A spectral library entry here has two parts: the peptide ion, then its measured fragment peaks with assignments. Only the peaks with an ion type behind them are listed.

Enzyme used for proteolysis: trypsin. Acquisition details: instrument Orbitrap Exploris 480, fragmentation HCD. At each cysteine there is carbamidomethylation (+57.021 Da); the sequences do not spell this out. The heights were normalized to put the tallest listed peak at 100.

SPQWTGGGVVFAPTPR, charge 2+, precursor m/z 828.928
120.080 8 imm F
157.096 32 a2+
159.091 9 imm W
175.118 10 y1+
185.091 17 b2+
226.117 26 int PQ
255.144 7 y2-NH3+
272.167 8 y2+
287.148 6 int QW-CO
295.138 12 b3-H2O+
313.148 24 b3+
315.143 5 int QW
412.194 7 int PQW
470.269 20 y4+
499.226 13 b4+
541.307 17 y5+
600.269 6 b5+
688.371 23 y6+
727.873 7 y14-H2O++
787.440 22 y7+
886.509 7 y8+
943.531 13 y9+
1000.551 21 y10+
1057.570 85 y11+
1158.617 100 y12+
1344.696 59 y13+
1455.728 7 y14-NH3+
1472.756 18 y14+
Estimated confidence: 0.99

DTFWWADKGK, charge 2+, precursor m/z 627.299
120.080 100 imm F
129.101 46 y1-H2O+
130.085 10 y1-NH3+
147.112 23 y1+
159.091 22 imm W
187.106 9 y2-NH3+
189.085 9 a2+
199.070 6 b2-H2O+
204.132 13 y2+
217.079 10 b2+
332.229 8 y3+
346.135 10 b3-H2O+
518.291 9 y5+
704.369 18 y6+
890.439 11 y7+
Estimated confidence: 0.99

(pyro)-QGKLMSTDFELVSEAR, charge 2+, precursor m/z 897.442
120.080 100 imm F
175.118 66 y1+
297.154 57 b3+
393.209 23 b4-NH3+
410.241 36 b4+
462.230 21 y4+
950.493 19 y8+
1065.515 20 y9+
1166.569 28 y10+
1253.590 64 y11+
1384.645 36 y12+
1497.703 24 y13+
Estimated confidence: 0.99